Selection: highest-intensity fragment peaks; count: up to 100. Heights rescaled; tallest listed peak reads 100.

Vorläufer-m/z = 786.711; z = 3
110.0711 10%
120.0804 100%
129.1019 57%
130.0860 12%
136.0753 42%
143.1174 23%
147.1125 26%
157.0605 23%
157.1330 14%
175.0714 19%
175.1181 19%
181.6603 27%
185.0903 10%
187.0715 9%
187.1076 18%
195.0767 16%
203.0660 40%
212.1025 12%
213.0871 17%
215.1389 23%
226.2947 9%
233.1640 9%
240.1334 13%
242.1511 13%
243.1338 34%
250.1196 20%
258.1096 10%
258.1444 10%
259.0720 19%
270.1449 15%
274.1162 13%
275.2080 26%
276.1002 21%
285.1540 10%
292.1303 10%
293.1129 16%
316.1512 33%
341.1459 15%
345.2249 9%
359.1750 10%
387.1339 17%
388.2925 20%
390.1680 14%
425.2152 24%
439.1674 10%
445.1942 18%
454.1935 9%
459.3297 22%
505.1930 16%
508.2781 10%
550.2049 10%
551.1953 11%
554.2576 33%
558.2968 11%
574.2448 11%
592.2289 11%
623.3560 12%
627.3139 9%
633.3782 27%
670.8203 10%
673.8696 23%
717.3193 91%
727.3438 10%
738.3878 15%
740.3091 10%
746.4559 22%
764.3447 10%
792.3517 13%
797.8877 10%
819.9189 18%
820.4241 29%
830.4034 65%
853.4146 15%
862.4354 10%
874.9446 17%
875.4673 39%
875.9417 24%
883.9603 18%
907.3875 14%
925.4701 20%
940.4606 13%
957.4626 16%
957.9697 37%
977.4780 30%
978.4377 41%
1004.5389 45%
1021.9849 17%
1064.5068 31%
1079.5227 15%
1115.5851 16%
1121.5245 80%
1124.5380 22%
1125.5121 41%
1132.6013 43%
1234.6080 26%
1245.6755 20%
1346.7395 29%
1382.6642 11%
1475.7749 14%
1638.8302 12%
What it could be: no reliable match
Observed mass: 2357.111 Da

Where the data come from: The specimen is from Mus musculus. Sample details: material: keratinocytes; genotype: Cre-inducible TurboID-MAP3K1 transgenic. Digestion: trypsin. Mass spectrometer: Orbitrap Eclipse. Fragmentation method: HCD.